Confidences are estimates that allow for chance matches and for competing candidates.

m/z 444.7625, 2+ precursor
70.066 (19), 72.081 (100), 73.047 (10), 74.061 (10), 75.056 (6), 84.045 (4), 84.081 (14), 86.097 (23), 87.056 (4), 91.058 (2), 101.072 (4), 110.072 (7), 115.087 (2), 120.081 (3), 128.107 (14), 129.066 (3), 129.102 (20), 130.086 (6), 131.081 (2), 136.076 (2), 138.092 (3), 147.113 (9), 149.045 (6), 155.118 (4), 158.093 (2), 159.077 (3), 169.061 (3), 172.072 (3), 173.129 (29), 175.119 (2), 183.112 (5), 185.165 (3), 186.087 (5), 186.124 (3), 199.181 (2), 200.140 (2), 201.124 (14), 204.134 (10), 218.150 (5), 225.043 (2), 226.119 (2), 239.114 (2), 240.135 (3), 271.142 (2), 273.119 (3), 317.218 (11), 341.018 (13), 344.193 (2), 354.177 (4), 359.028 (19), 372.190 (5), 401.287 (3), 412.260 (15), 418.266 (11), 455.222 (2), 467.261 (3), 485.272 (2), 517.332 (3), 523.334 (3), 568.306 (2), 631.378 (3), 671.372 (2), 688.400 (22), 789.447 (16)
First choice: VTGNVTLGK, probability 0.99
Monoisotopic mass: 887.5076 Da | Error: +3.2 ppm | Share of listed intensity explained: 65% | Cleavages seen: 8 of 8 | Protein match: Nitroreductase family protein (ANACAC_00988, B0MBG7) | Position in protein: 149-157 | Taxon: Anaerostipes caccae | Measured neutral mass: 887.510 Da | Residues whose order the peaks leave open: none
Peak identities:
m/z 147.113: y1
m/z 204.134: y2
m/z 317.218: y3
m/z 418.266: y4
m/z 517.332: y5
m/z 631.378: y6
m/z 688.400: y7
m/z 789.447: y8
m/z 201.124: b2
m/z 372.190: b4
m/z 129.102: y1-H2O
m/z 130.086: y1-NH3
m/z 186.124: y2-H2O
m/z 671.372: y7-NH3
m/z 183.112: b2-H2O
m/z 240.135: b3-H2O
m/z 354.177: b4-H2O
m/z 173.129: a2
m/z 344.193: a4
m/z 131.081: internal TG-CO
m/z 159.077: internal TG
m/z 172.072: internal GN
m/z 271.142: internal GNV
m/z 273.119: internal TGN
m/z 72.081: Imm-V
m/z 74.061: Imm-T
m/z 84.081: Imm-K-NH3
m/z 86.097: Imm-L/I
m/z 87.056: Imm-N

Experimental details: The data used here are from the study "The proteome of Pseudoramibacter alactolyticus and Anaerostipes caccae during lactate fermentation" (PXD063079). Species in the dataset: Anaerostipes caccae and Pseudoramibacter alactolyticus. Sample conditions: material: cells; time: mid-exponential phase. Peptides were generated by digestion with trypsin. For these measurements the instrument was Q Exactive and fragmentation was done by HCD.